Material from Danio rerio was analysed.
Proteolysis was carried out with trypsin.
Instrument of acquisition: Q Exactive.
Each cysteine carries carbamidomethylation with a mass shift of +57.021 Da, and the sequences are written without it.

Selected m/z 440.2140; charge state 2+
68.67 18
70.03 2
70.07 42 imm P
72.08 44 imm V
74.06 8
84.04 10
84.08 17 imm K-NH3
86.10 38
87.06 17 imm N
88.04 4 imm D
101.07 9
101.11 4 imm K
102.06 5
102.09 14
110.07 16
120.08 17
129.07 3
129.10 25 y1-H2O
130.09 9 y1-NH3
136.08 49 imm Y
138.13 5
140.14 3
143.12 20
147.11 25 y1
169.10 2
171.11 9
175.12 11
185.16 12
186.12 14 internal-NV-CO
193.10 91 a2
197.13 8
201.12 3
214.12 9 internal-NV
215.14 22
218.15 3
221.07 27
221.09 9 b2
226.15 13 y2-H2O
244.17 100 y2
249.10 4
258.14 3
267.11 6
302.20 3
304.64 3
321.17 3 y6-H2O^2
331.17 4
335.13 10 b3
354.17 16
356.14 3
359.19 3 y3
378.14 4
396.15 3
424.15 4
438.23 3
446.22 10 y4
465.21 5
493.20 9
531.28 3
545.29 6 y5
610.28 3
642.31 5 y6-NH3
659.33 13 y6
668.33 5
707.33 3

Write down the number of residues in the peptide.
8 residues.

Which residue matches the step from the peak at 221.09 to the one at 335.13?
Difference 114.04, in line with asparagine (N) (residue mass 114.04).

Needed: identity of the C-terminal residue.
K (lysine).

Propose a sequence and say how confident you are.
GYNVSDPK - 0.99

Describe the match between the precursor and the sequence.
The computed m/z is 440.2140; the error is therefore +0.1 ppm.

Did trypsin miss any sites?
No.

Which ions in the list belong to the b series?
b2 and b3.